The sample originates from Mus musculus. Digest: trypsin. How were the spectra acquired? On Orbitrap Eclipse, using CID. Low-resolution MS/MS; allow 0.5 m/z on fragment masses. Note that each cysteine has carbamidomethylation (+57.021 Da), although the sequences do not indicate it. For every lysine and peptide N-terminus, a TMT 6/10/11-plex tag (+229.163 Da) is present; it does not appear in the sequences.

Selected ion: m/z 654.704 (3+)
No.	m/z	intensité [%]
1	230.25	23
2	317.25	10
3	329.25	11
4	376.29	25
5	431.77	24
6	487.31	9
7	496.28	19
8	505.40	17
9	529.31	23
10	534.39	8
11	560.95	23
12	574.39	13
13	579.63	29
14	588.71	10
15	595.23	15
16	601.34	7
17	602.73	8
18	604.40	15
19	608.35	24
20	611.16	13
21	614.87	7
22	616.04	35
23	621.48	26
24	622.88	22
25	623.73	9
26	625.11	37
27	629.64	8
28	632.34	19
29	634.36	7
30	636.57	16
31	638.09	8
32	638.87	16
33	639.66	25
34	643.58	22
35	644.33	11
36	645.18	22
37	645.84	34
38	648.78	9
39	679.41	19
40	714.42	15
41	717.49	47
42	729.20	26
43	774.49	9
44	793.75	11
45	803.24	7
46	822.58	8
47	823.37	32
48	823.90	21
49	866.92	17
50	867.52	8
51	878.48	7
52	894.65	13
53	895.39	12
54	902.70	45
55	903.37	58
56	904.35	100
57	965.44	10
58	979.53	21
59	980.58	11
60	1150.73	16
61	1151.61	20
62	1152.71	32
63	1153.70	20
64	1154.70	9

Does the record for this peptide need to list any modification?
No, none.

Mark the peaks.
[(317.25, "b1+"), (376.29, "y1+"), (431.77, "y3++"), (496.28, "y4++"), (505.40, "y2+"), (529.31, "b3+"), (560.95, "y5++"), (625.11, "y6++"), (648.78, "parent-H2O+++"), (717.49, "y8++"), (823.37, "y10++")]

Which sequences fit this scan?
{"SPDLAEEEKEK": "99%"}

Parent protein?
M-phase phosphoprotein 8 (Mphosph8, Q3TYA6), residues 400 to 410.